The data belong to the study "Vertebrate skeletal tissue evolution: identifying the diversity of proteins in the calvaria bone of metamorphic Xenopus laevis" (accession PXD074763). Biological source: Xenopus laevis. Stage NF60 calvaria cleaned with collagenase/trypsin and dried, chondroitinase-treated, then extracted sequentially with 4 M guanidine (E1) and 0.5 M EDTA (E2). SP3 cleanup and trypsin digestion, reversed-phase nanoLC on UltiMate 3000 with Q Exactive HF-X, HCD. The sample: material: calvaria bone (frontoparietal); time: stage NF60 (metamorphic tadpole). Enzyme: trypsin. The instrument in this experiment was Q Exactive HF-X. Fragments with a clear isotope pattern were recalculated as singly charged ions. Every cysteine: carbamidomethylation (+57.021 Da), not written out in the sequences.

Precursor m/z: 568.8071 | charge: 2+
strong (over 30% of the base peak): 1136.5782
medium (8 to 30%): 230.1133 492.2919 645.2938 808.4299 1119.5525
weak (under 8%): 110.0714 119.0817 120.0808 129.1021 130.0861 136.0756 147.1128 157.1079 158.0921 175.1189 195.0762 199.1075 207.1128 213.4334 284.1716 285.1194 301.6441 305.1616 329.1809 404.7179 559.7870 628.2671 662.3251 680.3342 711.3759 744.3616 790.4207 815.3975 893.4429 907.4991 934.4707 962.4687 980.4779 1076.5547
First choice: TQVPAGLGEHK 99%
Modifications: none | Calculated monoisotopic mass: 1135.5986 Da | Explained intensity: 25% | Bond coverage: 5 of 10 | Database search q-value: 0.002 | Observed mass: 1135.600 Da | Residues whose order the peaks leave open: T1-Q2, A5-E9
Fragment matches:
m/z 110.0714: Imm-H
m/z 129.1021: y1-H2O
m/z 130.0861: y1-NH3
m/z 147.1128: y1
m/z 230.1133: b2
m/z 284.1716: y2
m/z 329.1809: b3
m/z 404.7179: y8(2+)
m/z 711.3759: y7
m/z 790.4207: y8-H2O
m/z 808.4299: y8
m/z 907.4991: y9